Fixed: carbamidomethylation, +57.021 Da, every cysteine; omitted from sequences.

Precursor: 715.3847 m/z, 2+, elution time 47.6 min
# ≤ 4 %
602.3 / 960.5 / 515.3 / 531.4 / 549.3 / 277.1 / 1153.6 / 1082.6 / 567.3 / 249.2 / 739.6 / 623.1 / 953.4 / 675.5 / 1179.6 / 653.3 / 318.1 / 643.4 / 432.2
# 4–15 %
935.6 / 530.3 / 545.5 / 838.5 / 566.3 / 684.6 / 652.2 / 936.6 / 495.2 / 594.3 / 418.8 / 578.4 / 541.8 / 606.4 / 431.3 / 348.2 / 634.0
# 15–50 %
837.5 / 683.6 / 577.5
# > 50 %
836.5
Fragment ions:
  515.3 y5
  739.6 y7
  836.5 y8
  418.8 y8++
  935.6 y9
  1082.6 y10
  541.8 y10++
  1153.6 y11
  577.5 y11++
  634.0 y12++
  277.1 b2
  348.2 b3
  495.2 b4
  594.3 b5
  249.2 a2
  566.3 a5
  837.5 y8 isotope
  936.6 y9 isotope
Candidate: YLAM[+15.9949]VPSHAVVAR
Est. probability: 0.99
Mods: oxidation on M4 | Error: +0.1 ppm | Share of listed intensity explained: 65% | Backbone bonds with an ion: 7 of 12 | Protein: Serotransferrin (TF, Q29443) | Residues: 265-277 | Peptide ends: one end was not made by the enzyme | Residues whose order the peaks leave open: S7-H8, A9-R13

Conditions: Proteins were digested with trypsin. Spectra from LTQ Orbitrap Velos, fragmentation method CID. Expect fragment mass errors of up to 0.5 m/z.